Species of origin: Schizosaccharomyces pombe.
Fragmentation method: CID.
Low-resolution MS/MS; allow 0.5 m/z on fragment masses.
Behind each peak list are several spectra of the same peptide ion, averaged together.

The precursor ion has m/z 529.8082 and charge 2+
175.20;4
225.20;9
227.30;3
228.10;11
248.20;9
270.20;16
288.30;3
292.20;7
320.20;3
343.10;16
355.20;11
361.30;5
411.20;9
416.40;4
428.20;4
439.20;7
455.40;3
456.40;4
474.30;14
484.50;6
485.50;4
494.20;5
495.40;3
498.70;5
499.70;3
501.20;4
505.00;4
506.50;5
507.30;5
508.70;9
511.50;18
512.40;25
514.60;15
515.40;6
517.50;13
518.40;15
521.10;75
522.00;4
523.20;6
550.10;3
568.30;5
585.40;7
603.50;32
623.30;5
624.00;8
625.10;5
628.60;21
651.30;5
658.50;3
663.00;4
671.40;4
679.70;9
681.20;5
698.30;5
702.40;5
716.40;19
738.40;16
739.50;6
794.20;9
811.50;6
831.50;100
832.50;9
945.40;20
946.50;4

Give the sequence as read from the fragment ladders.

The precursor has m/z 529.8082 and charge 2+, which gives a neutral mass of 1057.602 Da.

y series | from C-terminus | start H2O + H+ (19.018):
y2 248.20: +229.18 = a gap (could be D + N, or K/Q + T, in either order)
y3 361.30: +113.10 = L/I
y4 474.30: +113.00 = L/I
y5 603.50: +129.20 = E
y6 716.40: +112.90 = L/I
y7 831.50: +115.10 = D
y8 945.40: +113.90 = N
Spacing between the final y ion and MH+: 113.21 = L/I

b series, read from the N-terminus, starting from a proton (1.007):
b2 228.10: +227.09 = a gap (could be A + R, or K/Q + V, or L/I + N, in either order)
b3 343.10: +115.00 = D
b 698.30: +355.20 = a gap (residues unknown)
b 811.50: +113.20 = L/I
Between the last b ion and the whole peptide (MH+ - H2O): 229.10 = a gap (could be D + N, or K/Q + T, in either order)

Sequence with mass gaps: LNDLELL[229.18]. I and L are not distinguished.

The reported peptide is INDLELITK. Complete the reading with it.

229.18: TK, 229.143 by calculation
The whole peptide comes to 1057.602 Da, against 1057.602 measured.

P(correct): 0.99
Fragment matches:
831.50: y7
521.10: prec-H2O²⁺
603.50: y5
945.40: y8
716.40: y6
343.10: b3
474.30: y4
228.10: b2
248.20: y2
832.50: y7+i
439.20: b4-NH3
811.50: b7
361.30: y3
698.30: b6
568.30: b5-NH3
428.20: a4
946.50: y8+i